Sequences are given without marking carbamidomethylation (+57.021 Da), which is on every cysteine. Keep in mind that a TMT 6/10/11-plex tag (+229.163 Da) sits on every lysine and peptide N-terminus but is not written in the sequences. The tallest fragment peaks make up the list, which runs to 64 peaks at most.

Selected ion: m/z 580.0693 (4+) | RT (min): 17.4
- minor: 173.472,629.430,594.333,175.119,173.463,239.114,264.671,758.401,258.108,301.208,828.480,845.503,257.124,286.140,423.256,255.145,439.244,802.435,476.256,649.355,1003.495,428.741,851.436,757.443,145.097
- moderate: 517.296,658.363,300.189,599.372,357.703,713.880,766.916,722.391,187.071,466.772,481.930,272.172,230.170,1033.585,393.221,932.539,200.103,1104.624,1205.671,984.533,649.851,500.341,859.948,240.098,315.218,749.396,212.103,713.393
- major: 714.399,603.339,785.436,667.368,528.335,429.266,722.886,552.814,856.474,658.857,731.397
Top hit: AQVADAAQQTATSSEKPR
Estimated probability: 0.99
Competing matches: none
Formula: C91[13C]8H167N27[15N]2O34
Matched intensity: 86%
From protein: Succinate dehydrogenase [ubiquinone] iron-sulfur subunit, mitochondrial (CTHT_0054850, G0SBU7)
Residues: 37-54
Neutral mass: 2316.248 Da
Annotated peaks: 175.119: y1; 187.071: int AD; 200.103: int AQ; 230.170: whole tag; 255.145: y2-NH3; 257.124: int QQ; 258.108: int ADA; 272.172: y2; 286.140: int VAD; 301.208: b1; 315.218: y3^2; 423.256: y5^2; 429.266: b2; 466.772: y6^2; 500.341: a3; 517.296: y7^2; 528.335: b3; 552.814: y8^2; 594.333: y9-H2O^2; 599.372: b4; 603.339: y9^2; 629.430: y3; 658.363: y10-H2O^2; 658.857: y10-NH3^2; 667.368: y10^2; 714.399: b5; 722.391: y11-H2O^2; 722.886: y11-NH3^2; 731.397: y11^2; 757.443: a6; 758.401: y12-NH3^2; 766.916: y12^2; 785.436: b6; 802.435: y13^2; 828.480: y5-NH3; 845.503: y5; 851.436: y14-NH3^2; 856.474: b7; 859.948: y14^2; 932.539: y6; 984.533: b8; 1033.585: y7; 1104.624: y8; 1205.671: y9

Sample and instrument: The specimen is from Thermochaetoides thermophila. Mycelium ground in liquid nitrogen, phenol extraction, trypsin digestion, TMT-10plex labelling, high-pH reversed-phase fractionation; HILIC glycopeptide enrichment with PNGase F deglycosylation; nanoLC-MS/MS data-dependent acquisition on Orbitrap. Experimental condition: strain: CGMCC 3.17990; material: mycelium; medium: CCM medium; time: 3 days growth; temperature: 30, 50 and 55 °C mixed in one TMT set; fraction: 3. Digestion protease: trypsin. Recorded with HCD fragmentation (instrument: Q Exactive Plus).